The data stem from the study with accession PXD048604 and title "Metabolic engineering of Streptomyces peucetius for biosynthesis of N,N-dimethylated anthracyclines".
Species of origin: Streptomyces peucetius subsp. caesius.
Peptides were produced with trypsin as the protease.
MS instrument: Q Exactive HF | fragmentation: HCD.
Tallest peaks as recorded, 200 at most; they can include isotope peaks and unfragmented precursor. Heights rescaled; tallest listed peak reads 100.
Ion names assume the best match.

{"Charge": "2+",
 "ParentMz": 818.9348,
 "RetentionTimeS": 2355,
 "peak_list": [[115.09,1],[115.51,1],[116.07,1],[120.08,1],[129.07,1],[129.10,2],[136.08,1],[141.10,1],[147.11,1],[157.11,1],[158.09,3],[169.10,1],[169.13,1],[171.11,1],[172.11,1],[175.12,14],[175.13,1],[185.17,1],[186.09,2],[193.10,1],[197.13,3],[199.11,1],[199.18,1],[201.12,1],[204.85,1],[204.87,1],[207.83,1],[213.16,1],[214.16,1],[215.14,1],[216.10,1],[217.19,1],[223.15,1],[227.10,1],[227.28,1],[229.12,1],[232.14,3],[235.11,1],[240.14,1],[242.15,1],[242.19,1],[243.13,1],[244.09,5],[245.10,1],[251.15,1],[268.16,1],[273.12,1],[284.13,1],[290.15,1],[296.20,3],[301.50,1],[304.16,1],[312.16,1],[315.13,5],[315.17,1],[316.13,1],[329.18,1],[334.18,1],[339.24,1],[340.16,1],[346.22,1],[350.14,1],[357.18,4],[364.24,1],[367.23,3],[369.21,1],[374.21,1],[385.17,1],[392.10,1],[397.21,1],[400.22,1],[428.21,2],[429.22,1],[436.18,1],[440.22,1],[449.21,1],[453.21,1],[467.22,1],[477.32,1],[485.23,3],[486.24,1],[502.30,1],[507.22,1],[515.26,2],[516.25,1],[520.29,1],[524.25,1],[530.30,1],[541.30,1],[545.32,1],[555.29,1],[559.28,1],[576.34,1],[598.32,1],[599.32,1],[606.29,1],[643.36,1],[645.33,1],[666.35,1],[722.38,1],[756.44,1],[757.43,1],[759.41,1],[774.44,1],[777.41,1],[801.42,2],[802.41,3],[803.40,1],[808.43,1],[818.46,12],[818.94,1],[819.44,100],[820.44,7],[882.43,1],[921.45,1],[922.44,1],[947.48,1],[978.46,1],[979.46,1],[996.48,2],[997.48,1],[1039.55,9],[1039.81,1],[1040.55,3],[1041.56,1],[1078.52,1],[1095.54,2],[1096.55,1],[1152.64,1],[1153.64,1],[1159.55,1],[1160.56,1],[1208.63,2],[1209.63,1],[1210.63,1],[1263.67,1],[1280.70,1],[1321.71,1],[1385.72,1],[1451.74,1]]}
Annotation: y1 +R = 175.12, y2 +G = 232.14, y5 +PAD = 515.26, y6 +K = 643.36, y7 +I = 756.44, y10 +PAD = 1039.55, y11 +I = 1152.64, y12 +Q = 1280.70, b1 +[Carbamidomethyl]-A = 129.07, b2 +D = 244.09, b3 +I = 357.18, b4 +Q = 485.23, b5 +I = 598.32, y1-H2O = 157.11, y1-NH3 = 158.09, y12-NH3 = 1263.67, b4-H2O = 467.22, a2 = 216.10, a3 = 329.18, internal PA-CO = 141.10, internal PA = 169.10, internal DI-CO = 201.12, internal IQ-CO = 214.16, internal DI = 229.12, internal IQ = 242.15, internal IK = 242.19, internal PAD = 284.13, internal IKP = 339.24, internal IPAD = 397.21, b2 iso1 = 245.10, y5 iso1 = 516.25, b5 iso1 = 599.32, y7 iso1 = 757.43, y10 iso1 = 1040.55, y10 iso2 = 1041.56, y11 iso1 = 1153.64
Proposed peptide: [Carbamidomethyl]-ADIQIPADIKPADGR
Match confidence: leaning, 65%
Competing matches: AD[Carbamidomethyl]IQIPADIKPADGR, doubtful, 5%
Observed mass: 1635.855 Da